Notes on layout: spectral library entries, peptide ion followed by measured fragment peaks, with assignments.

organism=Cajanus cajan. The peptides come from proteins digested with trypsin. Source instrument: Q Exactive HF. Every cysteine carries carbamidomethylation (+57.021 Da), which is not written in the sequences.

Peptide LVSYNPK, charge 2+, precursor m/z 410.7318
"130.07","79"
"130.09","148" y1-NH3
"147.11","179" y1
"158.09","60"
"172.08","51"
"175.09","123"
"175.12","273"
"185.17","462" a2
"213.16","70" b2
"217.10","113"
"222.63","67"
"223.11","100" internal SY-CO
"224.17","90"
"224.18","76"
"226.16","106" y2-H2O
"234.12","226"
"244.17","586" y2
"245.09","150"
"251.10","64" internal SY
"275.21","78"
"286.14","86"
"313.19","60"
"341.18","133" y3-NH3
"343.20","63"
"358.21","201" y3
"413.26","95"
"426.25","68"
"427.23","89"
"441.26","84"
"444.22","38"
"444.26","1000"
"448.21","50"
"471.29","79"
"559.29","135" b5-H2O
"560.34","96"
"570.36","73"
"608.30","506" y5
"634.38","71"
"707.37","175" y6
"716.34","136"
Probability correct: 0.99

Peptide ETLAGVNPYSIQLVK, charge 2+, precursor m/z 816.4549
"133.04","201"
"136.08","290" immonium Y
"167.08","119"
"195.08","158"
"213.09","418" b2-H2O
"222.19","157"
"222.20","257"
"223.11","224"
"231.10","182" b2
"233.16","439"
"242.15","151" internal LAG
"246.13","239"
"261.16","250"
"308.16","187"
"320.12","230"
"326.17","418" b3-H2O
"330.18","166"
"397.21","181" b4-H2O
"411.13","203"
"443.23","126"
"454.23","180" b5-H2O
"475.26","154"
"487.32","220" y4
"622.33","161"
"687.44","286" y6
"702.38","211" internal PYSIQL
"723.38","460"
"831.42","365"
"831.92","591"
"836.46","330"
"947.56","1000" y8
"973.52","235"
"1030.54","535"
"1061.60","569" y9
"1129.61","168"
"1217.68","409" y11
"1288.73","207" y12
"1304.67","117"
"1661.82","301"
"1662.83","409"
Probability correct: 0.99